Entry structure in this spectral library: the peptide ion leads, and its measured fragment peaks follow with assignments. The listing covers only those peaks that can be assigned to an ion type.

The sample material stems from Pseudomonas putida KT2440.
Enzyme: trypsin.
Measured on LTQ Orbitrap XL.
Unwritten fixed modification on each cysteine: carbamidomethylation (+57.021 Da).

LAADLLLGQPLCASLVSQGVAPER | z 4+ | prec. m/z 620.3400
> 175.119;19 [y1]
> 186.087;10 [internal GQ]
> 199.180;28 [internal LL-CO]
> 227.174;25 [internal LL]
> 369.696;4 [y7-H2O++]
> 371.186;18 [b4]
> 401.213;43 [y3]
> 472.252;71 [y4]
> 484.277;25 [b5]
> 571.317;15 [y5]
> 597.359;43 [b6]
> 628.339;100 [y6]
> 710.443;5 [b7]
> 756.396;9 [y7]
> 843.431;63 [y8]
> 895.526;10 [b9]
> 942.510;16 [y9]
> 1142.620;4 [y11]
Posterior probability: 99%

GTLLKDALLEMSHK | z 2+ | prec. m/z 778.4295
> 110.071;53 [immonium H]
> 129.102;81 [y1-H2O]
> 147.113;6 [y1]
> 157.133;61 [internal AL-CO]
> 185.128;34 [internal AL]
> 254.150;100 [b3-H2O]
> 272.160;38 [b3]
> 284.172;11 [y2]
> 371.201;5 [y3]
> 586.310;11 [y10++]
> 631.282;5 [y5]
> 699.400;6 [b7]
> 744.377;6 [y6]
> 769.425;26 [precursor-H2O++]
> 928.487;14 [y8]
> 1043.517;73 [y9]
> 1171.616;55 [y10]
Posterior probability: 99%

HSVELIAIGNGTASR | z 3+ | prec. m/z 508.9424
> 110.072;24 [immonium H]
> 175.119;12 [y1]
> 453.210;9 [b4]
> 491.261;14 [y5]
> 538.299;2 [a5]
> 566.292;56 [b5]
> 605.299;31 [y6]
> 645.294;22 [y7-NH3]
> 662.319;100 [y7]
> 679.375;31 [b6]
> 750.411;36 [b7]
> 775.398;14 [y8]
> 846.444;17 [y9]
Posterior probability: 99%